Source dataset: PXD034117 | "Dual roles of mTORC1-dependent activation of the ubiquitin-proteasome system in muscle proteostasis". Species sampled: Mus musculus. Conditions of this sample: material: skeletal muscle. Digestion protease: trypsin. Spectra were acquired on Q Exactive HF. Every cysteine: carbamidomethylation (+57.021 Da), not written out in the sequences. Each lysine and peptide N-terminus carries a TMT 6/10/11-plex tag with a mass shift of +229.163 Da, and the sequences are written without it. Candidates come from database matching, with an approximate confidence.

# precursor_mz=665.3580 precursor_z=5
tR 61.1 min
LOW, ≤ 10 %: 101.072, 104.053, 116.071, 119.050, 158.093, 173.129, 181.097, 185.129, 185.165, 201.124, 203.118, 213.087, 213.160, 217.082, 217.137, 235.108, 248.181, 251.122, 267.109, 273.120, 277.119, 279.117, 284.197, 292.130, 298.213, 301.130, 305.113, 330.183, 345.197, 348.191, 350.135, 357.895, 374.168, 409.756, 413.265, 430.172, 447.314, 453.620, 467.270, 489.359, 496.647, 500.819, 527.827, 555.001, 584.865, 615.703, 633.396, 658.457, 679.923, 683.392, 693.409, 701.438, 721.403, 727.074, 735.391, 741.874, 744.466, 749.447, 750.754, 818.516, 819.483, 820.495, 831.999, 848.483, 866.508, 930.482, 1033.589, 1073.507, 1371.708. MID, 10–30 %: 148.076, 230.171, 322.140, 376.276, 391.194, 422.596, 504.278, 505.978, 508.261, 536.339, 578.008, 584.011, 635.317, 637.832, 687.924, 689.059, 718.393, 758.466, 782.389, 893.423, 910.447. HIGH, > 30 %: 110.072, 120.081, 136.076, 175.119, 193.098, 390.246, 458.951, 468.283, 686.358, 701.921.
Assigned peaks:
- 175.119: y1
- 391.194: y3
- 504.278: y4
- 635.317: y5
- 782.389: y6
- 910.447: y7
- 1073.507: y8
- 500.819: b4++
- 536.339: b5++
- 357.895: b5+++
- 584.865: b6++
- 390.246: b6+++
- 633.396: b7++
- 422.596: b7+++
- 701.921: b8++
- 468.283: b8+++
- 758.466: b9++
- 505.978: b9+++
- 831.999: b10++
- 555.001: b10+++
- 584.011: b11+++
- 689.059: b14+++
- 727.074: b15+++
- 750.754: b16+++
- 158.093: y1-NH3
- 273.120: y2-NH3
- 374.168: y3-NH3
- 893.423: y7-NH3
- 527.827: b5-NH3++
- 693.409: b8-NH3++
- 866.508: b11-H2O++
- 173.129: internal SI-CO
- 201.124: internal SI
- 217.082: internal TD
- 235.108: internal FS
- 251.122: internal FM-CO
- 279.117: internal FM
- 292.130: internal YQ
- 330.183: internal IFS-H2O
- 348.191: internal IFS
- 101.072: immonium Q
- 104.053: immonium M
- 110.072: immonium H
- 120.081: immonium F
- 136.076: immonium Y
- 230.171: intact tag
Match: KRQEAPPHIFSISDNAYQFMLTDR (confidence 99%)
Mods: only the fixed ones | Mass error: +6.1 ppm | Explained intensity: 62% | Bond coverage: 17 of 23